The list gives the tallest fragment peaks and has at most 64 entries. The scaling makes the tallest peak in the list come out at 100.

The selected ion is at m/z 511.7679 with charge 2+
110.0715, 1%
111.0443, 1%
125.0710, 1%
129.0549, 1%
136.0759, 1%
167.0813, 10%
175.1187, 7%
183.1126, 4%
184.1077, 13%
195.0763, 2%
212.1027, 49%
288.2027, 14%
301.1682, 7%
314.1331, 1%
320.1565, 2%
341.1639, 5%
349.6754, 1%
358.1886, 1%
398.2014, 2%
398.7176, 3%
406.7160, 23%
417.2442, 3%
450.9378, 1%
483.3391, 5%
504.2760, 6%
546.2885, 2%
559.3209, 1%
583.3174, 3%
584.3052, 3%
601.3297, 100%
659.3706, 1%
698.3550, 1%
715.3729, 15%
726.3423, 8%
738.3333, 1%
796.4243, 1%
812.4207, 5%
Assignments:
- 175.1187: y1
- 288.2027: y2
- 417.2442: y3
- 504.2760: y4
- 601.3297: y5
- 301.1682: y5²⁺
- 715.3729: y6
- 358.1886: y6²⁺
- 812.4207: y7
- 406.7160: y7²⁺
- 583.3174: y5-H2O
- 584.3052: y5-NH3
- 349.6754: y6-NH3²⁺
- 398.2014: y7-NH3²⁺
- 183.1126: a2
- 184.1077: internal-PN-CO
- 212.1027: internal-PN
- 314.1331: internal-PSE
ID: (-17.03)-QVPNPSELR
ID confidence: confident
Modified residues: cyclisation to pyroglutamate on the N-terminus | Chemical formula: C44H71N13O15 | Calculated mass: 1021.5193 Da | Error: +1.9 ppm | Backbone bonds with an ion: 7 of 8 | Source protein: Dysbindin (DTNBP1, Q96EV8) | Position in protein: 284-292 | Species: Homo sapiens | Precursor neutral mass: 1021.521 Da

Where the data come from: Biological source: Homo sapiens. These are HCD spectra.